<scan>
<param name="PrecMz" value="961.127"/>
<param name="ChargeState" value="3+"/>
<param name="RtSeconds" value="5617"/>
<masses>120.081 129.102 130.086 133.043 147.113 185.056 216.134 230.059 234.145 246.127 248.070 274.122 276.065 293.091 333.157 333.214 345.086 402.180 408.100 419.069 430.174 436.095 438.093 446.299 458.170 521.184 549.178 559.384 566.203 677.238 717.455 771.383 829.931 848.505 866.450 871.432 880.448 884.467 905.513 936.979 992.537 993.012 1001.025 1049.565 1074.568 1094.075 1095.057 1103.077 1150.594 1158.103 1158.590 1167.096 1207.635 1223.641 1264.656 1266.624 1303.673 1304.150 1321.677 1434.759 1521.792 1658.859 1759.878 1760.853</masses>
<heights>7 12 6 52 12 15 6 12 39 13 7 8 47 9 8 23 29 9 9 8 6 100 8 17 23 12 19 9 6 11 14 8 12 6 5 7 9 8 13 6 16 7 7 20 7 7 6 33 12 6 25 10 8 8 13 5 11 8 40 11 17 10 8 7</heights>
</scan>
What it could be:
1. C(+57.02)DC(+57.02)LQGFQLTHSLGGGTGSGMGTLIVSK (50%)
2. C(+57.02)DC(+57.02)LQGFQLTHSLGGGTGSGMGTLLVSK (50%)
I/L variants: identical fragment masses.
Neutral mass: 2880.359 Da
Assignments for the leading candidate: 120.08 (Imm-F) | 129.10 (y1-H2O+) | 130.09 (y1-NH3+) | 133.04 (a1+) | 147.11 (y1+) | 216.13 (y2-H2O+) | 234.15 (y2+) | 246.13 (C(+57.02)L-CO internal) | 248.07 (a2+) | 274.12 (C(+57.02)L internal) | 276.07 (b2+) | 333.16 (QGF internal) | 333.21 (y3+) | 402.18 (C(+57.02)LQ internal) | 408.10 (a3+) | 436.10 (b3+) | 446.30 (y4+) | 521.18 (a4+) | 549.18 (b4+) | 559.38 (y5+) | 677.24 (b5+) | 717.46 (y7+) | 829.93 (y18++) | 880.45 (y19++) | 905.51 (y9+) | 992.54 (y10+) | 1001.03 (y21++) | 1049.57 (y11+) | 1074.57 (y22++) | 1094.08 (y23-H2O++) | 1103.08 (y23++) | 1158.10 (y24-H2O++) | 1158.59 (y24-NH3++) | 1167.10 (y24++) | 1207.64 (y13+) | 1223.64 (y25++) | 1264.66 (y14+) | 1303.67 (y26++) | 1321.68 (y15+) | 1434.76 (y16+) | 1521.79 (y17+) | 1658.86 (y18+) | 1759.88 (y19+)

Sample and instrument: Digested with trypsin. The instrument was Q Exactive HF.